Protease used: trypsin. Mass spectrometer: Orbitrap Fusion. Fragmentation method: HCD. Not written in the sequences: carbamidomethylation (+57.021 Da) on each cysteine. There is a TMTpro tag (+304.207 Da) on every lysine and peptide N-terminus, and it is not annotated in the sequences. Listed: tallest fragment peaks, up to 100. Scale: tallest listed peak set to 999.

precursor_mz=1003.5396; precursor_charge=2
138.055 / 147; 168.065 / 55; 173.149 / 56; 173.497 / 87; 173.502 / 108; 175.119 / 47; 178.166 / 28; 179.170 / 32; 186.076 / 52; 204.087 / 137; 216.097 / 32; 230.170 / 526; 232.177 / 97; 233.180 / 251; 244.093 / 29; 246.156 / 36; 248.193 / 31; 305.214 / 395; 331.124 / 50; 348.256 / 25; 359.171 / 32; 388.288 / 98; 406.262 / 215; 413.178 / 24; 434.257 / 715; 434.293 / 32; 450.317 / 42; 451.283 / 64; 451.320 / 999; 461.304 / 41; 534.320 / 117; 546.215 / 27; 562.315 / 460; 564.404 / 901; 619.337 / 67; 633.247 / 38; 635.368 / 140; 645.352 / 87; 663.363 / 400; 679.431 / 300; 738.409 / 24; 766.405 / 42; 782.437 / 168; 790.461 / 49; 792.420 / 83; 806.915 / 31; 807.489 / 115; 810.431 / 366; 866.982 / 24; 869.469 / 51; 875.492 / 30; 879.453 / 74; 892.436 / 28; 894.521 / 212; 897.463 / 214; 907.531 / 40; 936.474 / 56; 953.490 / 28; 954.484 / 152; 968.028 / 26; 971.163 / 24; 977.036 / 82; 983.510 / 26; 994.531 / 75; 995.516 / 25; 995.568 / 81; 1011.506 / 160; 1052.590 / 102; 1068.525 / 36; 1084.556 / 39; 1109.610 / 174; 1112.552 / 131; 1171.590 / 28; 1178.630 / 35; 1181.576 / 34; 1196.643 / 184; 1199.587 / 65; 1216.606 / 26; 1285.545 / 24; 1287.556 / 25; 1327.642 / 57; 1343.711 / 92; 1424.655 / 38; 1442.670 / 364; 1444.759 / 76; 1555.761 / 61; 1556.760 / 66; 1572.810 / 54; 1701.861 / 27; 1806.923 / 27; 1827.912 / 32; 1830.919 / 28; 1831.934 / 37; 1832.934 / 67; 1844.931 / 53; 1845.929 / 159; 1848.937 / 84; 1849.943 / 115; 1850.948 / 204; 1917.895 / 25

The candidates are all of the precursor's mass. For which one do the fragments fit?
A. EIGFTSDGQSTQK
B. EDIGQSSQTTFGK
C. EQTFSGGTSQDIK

Select C (EQTFSGGTSQDIK).

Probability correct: 99%
Fragment matches:
216.097 internal SQ
244.093 internal QD
305.214 intact tag
331.124 internal SQD
406.262 a1+
434.257 b1+
434.293 y1-NH3+
451.320 y1+
534.320 a2+
562.315 b2+
564.404 y2+
635.368 a3+
645.352 b3-H2O+
663.363 b3+
679.431 y3+
782.437 a4+
790.461 y4-NH3+
792.420 b4-H2O+
807.489 y4+
810.431 b4+
869.469 a5+
879.453 b5-H2O+
894.521 y5+
897.463 b5+
936.474 b6-H2O+
954.484 b6+
983.510 a7+
994.531 parent-H2O++
995.568 y6+
1011.506 b7+
1052.590 y7+
1084.556 a8+
1109.610 y8+
1112.552 b8+
1171.590 a9+
1178.630 y9-H2O+
1181.576 b9-H2O+
1196.643 y9+
1199.587 b9+
1327.642 b10+
1343.711 y10+
1424.655 b11-H2O+
1442.670 b11+
1444.759 y11+
1555.761 b12+
1556.760 b12+ M+1
1572.810 y12+